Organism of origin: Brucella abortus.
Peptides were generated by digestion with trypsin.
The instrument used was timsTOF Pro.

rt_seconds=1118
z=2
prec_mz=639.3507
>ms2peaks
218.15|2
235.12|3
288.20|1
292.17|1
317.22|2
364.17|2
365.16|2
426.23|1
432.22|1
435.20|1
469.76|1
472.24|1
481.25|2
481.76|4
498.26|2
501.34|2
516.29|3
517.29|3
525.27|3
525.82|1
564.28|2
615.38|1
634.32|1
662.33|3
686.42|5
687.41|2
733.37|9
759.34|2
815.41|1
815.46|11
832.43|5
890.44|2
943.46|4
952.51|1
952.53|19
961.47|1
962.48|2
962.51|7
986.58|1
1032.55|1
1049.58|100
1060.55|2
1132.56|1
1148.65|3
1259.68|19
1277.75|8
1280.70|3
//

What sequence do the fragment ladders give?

Precursor record: m/z 639.3507 | charge 2+ | neutral mass 1276.687 Da.

Series: y; read from: C-terminus; start: water plus a proton (19.018):
y2 218.15: +199.13 = a gap (could be A + K, in either order)
y3 317.22: +99.07 = V
y5 501.34: +184.12 = a gap (could be A + L/I, in either order)
y6 615.38: +114.04 = N
y7 686.42: +71.04 = A
y8 815.46: +129.04 = E
y9 952.53: +137.07 = H
y10 1049.58: +97.05 = P
y11 1148.65: +99.07 = V
Going from the last y ion to the whole peptide (MH+): 129.04 = E

Reading from the N-terminal end, the b series starts at a proton (1.007):
b? 890.44: +889.43 = a gap that this step does not resolve
b? 961.47: +71.03 = A
b? 1060.55: +99.08 = V
Going from the last b ion to the whole peptide (MH+ minus water): 199.13 = a gap (could be A + K, in either order)

b 890.44 plus y 501.34 differs from the neutral mass plus two protons by 113.08 = L/I

So far the sequence reads EVPHEANLAV{199.13}, with masses in place of the unread parts. Mass does not tell L from I, so L stands for either.

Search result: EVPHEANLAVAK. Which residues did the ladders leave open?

199.13 = AK (calculated 199.132)
Its calculated mass is 1276.678 Da, and the precursor gives 1276.687.

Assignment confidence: 99%
Fragment assignments:
mz,ion
1049.58,y10
952.53,y9
815.46,y8
686.42,y7
943.46,b9-H2O
1148.65,y11
235.12,internal-PH
516.29,y10-H2O^2
662.33,internal-PHEANL
317.22,y3
890.44,b8
1060.55,b10
759.34,b7-H2O
501.34,y5
218.15,y2
1032.55,y10-NH3
435.20,internal-PHEA
961.47,b9
472.24,b9-H2O^2
615.38,y6